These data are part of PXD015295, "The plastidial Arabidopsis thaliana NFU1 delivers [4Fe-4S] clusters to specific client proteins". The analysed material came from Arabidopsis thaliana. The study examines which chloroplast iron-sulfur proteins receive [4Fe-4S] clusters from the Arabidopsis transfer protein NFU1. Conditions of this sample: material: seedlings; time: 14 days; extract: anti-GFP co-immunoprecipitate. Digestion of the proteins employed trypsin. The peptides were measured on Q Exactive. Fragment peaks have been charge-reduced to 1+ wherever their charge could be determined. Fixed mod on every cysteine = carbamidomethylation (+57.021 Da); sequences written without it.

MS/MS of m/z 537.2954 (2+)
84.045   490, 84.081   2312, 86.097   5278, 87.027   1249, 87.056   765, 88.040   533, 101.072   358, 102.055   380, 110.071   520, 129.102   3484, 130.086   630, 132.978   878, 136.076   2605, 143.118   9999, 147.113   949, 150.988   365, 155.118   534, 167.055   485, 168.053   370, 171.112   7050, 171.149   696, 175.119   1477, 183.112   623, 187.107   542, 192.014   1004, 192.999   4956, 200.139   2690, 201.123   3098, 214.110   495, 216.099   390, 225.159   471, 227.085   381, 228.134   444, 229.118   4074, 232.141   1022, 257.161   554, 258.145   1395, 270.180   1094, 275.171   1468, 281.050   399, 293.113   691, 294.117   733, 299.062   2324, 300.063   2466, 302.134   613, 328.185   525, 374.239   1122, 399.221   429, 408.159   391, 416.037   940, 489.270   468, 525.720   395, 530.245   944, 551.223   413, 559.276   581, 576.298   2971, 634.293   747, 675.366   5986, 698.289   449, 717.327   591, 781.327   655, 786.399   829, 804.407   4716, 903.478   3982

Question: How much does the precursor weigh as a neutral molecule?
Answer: 1072.576 Da, which is the difference m/z − 1.00728 multiplied by 2.

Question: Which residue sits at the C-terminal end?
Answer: Lysine, i.e. K.

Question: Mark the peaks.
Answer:
- y1, 147.11
- y2, 275.17
- y3, 374.24
- y4, 489.27
- y5, 576.30
- y6, 675.37
- y7, 804.41
- y8, 903.48
- b2, 171.11
- b3, 270.18
- b4, 399.22
- y1-H2O, 129.10
- y1-NH3, 130.09
- y2-H2O, 257.16
- y2-NH3, 258.15
- y5-NH3, 559.28
- y7-H2O, 786.40
- a2, 143.12
- VS internal, 187.11
- VQ-CO internal, 200.14
- VE-CO internal, 201.12
- VQ internal, 228.13
- VE internal, 229.12
- VSD internal, 302.13
- VVE internal, 328.19
- imm E-H2O, 84.05
- imm K-NH3, 84.08
- imm D, 88.04
- imm Q, 101.07
- imm E, 102.06

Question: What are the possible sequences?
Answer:
- AVVEVSDVQK: 99%

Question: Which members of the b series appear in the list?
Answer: b2, b3 and b4.

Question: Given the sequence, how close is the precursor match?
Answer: theoretical_mz=537.2955; error=-0.2 ppm.

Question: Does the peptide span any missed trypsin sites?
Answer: Missed sites: 0.

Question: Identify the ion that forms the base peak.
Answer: The peak at m/z 143.118 comes from a2, that is, the first 2 residues (AV), charge 1+, minus CO.